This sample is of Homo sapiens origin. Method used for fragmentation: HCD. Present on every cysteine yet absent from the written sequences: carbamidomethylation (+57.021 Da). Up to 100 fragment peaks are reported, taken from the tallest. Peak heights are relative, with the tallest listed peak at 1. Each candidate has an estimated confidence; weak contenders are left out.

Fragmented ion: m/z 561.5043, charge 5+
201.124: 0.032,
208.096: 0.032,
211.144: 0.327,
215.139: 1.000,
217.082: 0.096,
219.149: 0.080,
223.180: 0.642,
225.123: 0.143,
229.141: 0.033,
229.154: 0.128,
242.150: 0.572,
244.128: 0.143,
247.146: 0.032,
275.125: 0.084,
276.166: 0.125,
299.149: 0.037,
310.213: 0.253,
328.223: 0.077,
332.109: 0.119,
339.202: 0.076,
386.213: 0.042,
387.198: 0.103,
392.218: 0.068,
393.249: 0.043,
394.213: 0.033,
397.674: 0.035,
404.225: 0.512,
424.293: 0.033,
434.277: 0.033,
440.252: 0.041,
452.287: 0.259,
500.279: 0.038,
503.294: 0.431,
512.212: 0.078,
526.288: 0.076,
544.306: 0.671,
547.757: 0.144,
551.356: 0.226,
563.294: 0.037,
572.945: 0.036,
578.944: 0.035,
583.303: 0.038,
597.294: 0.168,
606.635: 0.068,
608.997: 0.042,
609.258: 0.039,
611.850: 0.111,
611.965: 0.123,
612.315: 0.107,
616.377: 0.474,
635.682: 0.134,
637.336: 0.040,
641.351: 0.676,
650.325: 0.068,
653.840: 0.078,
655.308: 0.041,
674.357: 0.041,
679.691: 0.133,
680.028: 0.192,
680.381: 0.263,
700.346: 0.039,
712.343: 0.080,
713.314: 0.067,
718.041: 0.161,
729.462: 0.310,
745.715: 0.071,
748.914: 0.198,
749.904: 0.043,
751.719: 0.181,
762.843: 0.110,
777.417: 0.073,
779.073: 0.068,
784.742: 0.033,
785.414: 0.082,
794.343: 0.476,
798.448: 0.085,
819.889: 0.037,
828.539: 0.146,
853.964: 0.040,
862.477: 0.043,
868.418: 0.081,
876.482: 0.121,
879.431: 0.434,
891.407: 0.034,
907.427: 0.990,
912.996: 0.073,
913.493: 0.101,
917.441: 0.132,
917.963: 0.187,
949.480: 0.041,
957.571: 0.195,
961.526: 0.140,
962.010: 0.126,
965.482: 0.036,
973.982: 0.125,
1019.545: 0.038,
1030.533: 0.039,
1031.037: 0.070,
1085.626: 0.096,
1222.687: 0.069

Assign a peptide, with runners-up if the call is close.
LQPLVTDDPTQVHHHQEVILVQTR (very strong)

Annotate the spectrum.
y(16)^3+ at 641.351, b(2) at 242.150, y(3) at 404.225, y(5) at 616.377, y(4) at 503.294, y(6) at 729.462, y(11)^2+ at 680.381, b(4) at 452.287, int. PLV at 310.213, b(5) at 551.356, y(12)^2+ at 748.914, y(8) at 957.571, y(17)^3+ M+1 at 680.028, y(19)^3+ at 751.719, y(18)^3+ at 718.041, y(7) at 828.539, b(2)-NH3 at 225.123, y(16)^2+ at 961.526, y(17)^3+ at 679.691, y(2) at 276.166, int. TDD at 332.109, y(10)^2+ at 611.850, y(3)-NH3 at 387.198, y(15)^2+ M+1 at 913.493, y(9) at 1085.626, y(13)^2+ at 798.448, b(3) at 339.202, int. PLVTD at 526.288, y(15)^2+ at 912.996, y(10) at 1222.687, y(14)^2+ at 862.477, y(15)^3+ at 608.997, y(3)-H2O at 386.213, y(14)-NH3^2+ at 853.964, int. PTQVH at 563.294, a(4) at 424.293, y(20)^3+ at 784.742, b(4)-H2O at 434.277

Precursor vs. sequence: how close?
We calculate m/z 561.5028, so the error is +2.7 ppm.

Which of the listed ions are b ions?
b2, b3, b4 and b5.

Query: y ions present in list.
y2, y3, y4, y5, y6, y7, y8, y9, y10, y11, y12, y13, y14, y15, y16, y17, y18, y19 and y20.

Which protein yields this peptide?
Transcriptional repressor protein YY1 (YY1, P25490), residues 86 to 109.